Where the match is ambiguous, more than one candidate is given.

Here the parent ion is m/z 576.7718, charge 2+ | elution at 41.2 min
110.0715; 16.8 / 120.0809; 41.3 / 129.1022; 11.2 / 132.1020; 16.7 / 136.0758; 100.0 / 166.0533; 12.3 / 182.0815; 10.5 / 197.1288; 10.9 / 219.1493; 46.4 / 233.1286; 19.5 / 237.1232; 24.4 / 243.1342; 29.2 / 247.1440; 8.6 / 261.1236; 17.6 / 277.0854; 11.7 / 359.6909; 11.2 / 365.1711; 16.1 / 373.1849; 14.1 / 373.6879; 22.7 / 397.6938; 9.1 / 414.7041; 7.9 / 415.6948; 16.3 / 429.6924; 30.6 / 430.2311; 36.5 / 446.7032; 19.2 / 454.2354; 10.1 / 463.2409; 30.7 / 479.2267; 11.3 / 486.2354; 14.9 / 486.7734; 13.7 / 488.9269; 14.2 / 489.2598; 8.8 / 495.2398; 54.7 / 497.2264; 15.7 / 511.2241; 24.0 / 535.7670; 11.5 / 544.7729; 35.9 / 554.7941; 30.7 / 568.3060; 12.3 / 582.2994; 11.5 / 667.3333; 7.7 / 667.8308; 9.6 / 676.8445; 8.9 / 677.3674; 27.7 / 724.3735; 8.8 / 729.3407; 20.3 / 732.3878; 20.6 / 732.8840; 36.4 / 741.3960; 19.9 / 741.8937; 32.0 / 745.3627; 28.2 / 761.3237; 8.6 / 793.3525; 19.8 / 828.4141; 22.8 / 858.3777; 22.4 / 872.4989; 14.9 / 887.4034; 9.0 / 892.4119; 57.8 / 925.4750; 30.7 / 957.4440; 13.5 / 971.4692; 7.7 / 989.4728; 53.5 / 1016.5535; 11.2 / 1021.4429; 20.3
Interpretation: YPVRNDM[+15.9949]EL (high, 99%)
PTMs: oxidation on M7; Theoretical neutral mass: 1151.5281 Da; Share of listed intensity explained: 42%; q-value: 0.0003; Order taken from the database: R4-D6
Annotation: y1 = 132.1020; imm(Y) = 136.0758; a2 = 233.1286; y2-H2O = 243.1342; b2 = 261.1236; b6^2+ = 373.1849; b7^2+ = 446.7032; y8-CH4SO^2+ = 463.2409; y8-H2O^2+ = 486.2354; y8^2+ = 495.2398; b8^2+ = 511.2241; precursor-CH4SO^2+ = 544.7729; internal PVRND = 582.2994; internal PVRNDM[+15.9949] = 729.3407; b6 = 745.3627; y6 = 793.3525; y8-CH4SO = 925.4750; b8-CH4SO = 957.4440; y8-H2O = 971.4692; y8 = 989.4728; b8 = 1021.4429

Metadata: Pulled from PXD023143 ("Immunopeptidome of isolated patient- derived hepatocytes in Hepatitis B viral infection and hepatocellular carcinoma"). Source organism: Homo sapiens. The study maps HLA class I peptides presented by primary hepatocytes isolated from liver tissue of patients with HBV infection and/or hepatocellular carcinoma, to find HBV-derived and tumour-associated antigen peptides for immunotherapy. Hepatocytes from tumour-free and tumour tissues were isolated without perfusion, HLA-I complexes were immunoprecipitated, and the eluted peptides were identified by LC-MS/MS. Digestion enzyme: none used. Fragment spectra were generated by HCD and measured on Orbitrap Fusion Lumos.